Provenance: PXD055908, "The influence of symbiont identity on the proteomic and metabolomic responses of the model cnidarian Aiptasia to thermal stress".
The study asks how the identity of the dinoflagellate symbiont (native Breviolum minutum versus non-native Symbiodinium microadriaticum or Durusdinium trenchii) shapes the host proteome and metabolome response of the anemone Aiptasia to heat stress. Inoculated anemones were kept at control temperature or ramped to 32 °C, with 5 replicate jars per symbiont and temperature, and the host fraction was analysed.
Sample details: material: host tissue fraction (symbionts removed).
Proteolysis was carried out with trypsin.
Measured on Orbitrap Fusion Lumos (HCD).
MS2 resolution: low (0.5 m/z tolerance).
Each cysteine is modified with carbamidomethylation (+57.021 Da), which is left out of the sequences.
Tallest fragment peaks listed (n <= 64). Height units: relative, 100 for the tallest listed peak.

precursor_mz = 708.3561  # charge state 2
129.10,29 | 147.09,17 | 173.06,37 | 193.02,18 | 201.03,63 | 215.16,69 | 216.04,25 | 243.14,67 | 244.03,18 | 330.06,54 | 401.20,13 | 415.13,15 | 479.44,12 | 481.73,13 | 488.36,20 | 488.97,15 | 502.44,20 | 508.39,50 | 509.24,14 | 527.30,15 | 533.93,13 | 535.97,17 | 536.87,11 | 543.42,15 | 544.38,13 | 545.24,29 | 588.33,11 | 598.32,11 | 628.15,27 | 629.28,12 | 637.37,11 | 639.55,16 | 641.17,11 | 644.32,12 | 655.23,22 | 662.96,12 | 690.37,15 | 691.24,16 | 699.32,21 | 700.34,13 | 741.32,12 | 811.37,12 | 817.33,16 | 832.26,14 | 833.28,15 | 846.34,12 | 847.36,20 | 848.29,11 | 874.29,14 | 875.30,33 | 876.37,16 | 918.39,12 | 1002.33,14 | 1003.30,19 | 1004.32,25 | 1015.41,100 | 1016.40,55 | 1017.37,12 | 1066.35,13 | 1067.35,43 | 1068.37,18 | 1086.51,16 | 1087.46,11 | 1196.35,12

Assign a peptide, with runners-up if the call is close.
AEEAPTTQEAIQK (0.99)

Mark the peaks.
1015.41 is y9; 201.03 is b2; 1016.40 is y9 isotope; 330.06 is b3; 508.39 is y9++; 173.06 is a2; 129.10 is y1-H2O; 147.09 is y1; 1086.51 is y10; 817.33 is y7; 401.20 is b4; 811.37 is b8-NH3; 918.39 is y8; 588.33 is y5; 1087.46 is y10 isotope